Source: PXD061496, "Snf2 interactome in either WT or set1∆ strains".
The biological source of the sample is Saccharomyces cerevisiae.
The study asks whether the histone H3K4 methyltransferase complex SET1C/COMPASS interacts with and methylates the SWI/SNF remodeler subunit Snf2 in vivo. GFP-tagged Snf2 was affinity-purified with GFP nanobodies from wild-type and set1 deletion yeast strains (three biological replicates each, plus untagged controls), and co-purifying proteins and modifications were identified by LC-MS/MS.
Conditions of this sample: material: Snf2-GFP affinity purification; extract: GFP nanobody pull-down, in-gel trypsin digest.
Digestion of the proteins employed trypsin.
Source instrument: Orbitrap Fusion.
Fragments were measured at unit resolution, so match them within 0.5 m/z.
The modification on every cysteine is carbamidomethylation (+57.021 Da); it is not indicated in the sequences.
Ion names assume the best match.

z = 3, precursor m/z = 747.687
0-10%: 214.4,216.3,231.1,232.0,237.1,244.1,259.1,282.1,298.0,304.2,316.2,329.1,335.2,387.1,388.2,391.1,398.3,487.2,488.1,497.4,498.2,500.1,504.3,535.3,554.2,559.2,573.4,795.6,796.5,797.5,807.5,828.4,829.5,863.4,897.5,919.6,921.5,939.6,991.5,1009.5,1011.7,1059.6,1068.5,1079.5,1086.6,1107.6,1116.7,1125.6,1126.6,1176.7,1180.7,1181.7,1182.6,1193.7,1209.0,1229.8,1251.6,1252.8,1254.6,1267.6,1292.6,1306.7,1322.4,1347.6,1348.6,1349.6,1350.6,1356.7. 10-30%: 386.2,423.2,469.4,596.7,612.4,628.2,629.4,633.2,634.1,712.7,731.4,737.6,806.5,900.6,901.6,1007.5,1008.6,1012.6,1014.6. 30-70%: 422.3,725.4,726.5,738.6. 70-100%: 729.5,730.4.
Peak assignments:
| m/z | ion |
|---|---|
| 216.3 | y2-H2O |
| 386.2 | b4 |
| 422.3 | y4 |
| 423.2 | y4 M+1 |
| 612.4 | b6-NH3 |
| 629.4 | b6 |
| 725.4 | b7-NH3 |
| 796.5 | y7 |
| 797.5 | y15-H2O++ |
| 806.5 | y15++ |
| 829.5 | b8 |
| 897.5 | y8 |
| 900.6 | b9 |
| 1011.7 | y9 or y19-H2O++ |
| 1014.6 | b10 |
| 1125.6 | y10 |
| 1126.6 | y10 M+1 |
| 1229.8 | b12 |
Sequence: ISNANEISANTNNTCTISTSK selected as M+1 [very strong]
Molecular formula: C88H150N28O38S | Calculated monoisotopic mass: 2239.0387 Da | Intensity explained: 23% | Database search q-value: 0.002